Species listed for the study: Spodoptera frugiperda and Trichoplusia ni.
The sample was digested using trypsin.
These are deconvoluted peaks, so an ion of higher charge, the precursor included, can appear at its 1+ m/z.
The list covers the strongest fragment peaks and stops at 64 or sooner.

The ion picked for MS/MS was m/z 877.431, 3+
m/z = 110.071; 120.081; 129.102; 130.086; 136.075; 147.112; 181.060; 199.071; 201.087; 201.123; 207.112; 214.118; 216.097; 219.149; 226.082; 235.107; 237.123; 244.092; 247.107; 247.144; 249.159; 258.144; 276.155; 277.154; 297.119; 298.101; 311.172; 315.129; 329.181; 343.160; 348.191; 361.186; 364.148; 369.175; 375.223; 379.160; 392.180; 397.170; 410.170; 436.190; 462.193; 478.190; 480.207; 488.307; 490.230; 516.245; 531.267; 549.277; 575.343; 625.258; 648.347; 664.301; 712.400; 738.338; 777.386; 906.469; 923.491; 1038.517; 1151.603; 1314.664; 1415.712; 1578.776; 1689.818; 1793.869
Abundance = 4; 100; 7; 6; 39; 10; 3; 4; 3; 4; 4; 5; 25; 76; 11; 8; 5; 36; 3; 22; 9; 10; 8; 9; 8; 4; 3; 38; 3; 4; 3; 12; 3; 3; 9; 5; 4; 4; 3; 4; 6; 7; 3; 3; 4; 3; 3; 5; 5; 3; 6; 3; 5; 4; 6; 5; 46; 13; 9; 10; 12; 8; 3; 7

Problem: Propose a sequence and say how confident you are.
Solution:
#1 FVNEAYLSQYTYLDPNHSIVEK, secure, 99%

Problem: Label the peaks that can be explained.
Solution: 147.112 = y1 | 276.155 = y2 | 375.223 = y3 | 488.307 = y4 | 575.343 = y5 | 712.400 = y6 | 923.491 = y8 | 1038.517 = y9 | 1151.603 = y10 | 1314.664 = y11 | 1415.712 = y12 | 1578.776 = y13 | 1793.869 = y15 | 247.144 = b2 | 361.186 = b3 | 490.230 = b4 | 129.102 = y1-H2O | 130.086 = y1-NH3 | 258.144 = y2-H2O | 348.191 = y6-NH3++ | 906.469 = y8-NH3 | 1689.818 = y14-NH3 | 219.149 = a2 | 201.087 = internal EA | 201.123 = internal LS | 207.112 = internal AY-CO | 214.118 = internal VN | 216.097 = internal SQ | 226.082 = internal NE-H2O | 235.107 = internal AY | 244.092 = internal NE | 249.159 = internal YL-CO | 277.154 = internal YL | 297.119 = internal NEA-H2O | 311.172 = internal LSQ-H2O | 315.129 = internal NEA | 329.181 = internal LSQ | 343.160 = internal VNE | 364.148 = internal EAY | 379.160 = internal SQY | 392.180 = internal YLD | 436.190 = internal PNHS | 478.190 = internal NEAY | 480.207 = internal SQYT | 549.277 = internal PNHSI | 648.347 = internal PNHSIV | 110.071 = Imm-H | 120.081 = Imm-F | 136.075 = Imm-Y

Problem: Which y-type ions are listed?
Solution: y1, y2, y3, y4, y5, y6, y8, y9, y10, y11, y12, y13 and y15.

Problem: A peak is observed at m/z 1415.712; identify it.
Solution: At m/z 1415.712 the ion is y12, which denotes the last 12 residues (TYLDPNHSIVEK), charge 1+.

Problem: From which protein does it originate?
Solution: Presequence protease, mitochondrial (SFRICE_041661, A0A2H1W6R8, Spodoptera frugiperda), residues 276 to 297; the same sequence is also encoded elsewhere (other genes: 1).

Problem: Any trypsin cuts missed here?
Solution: There are none.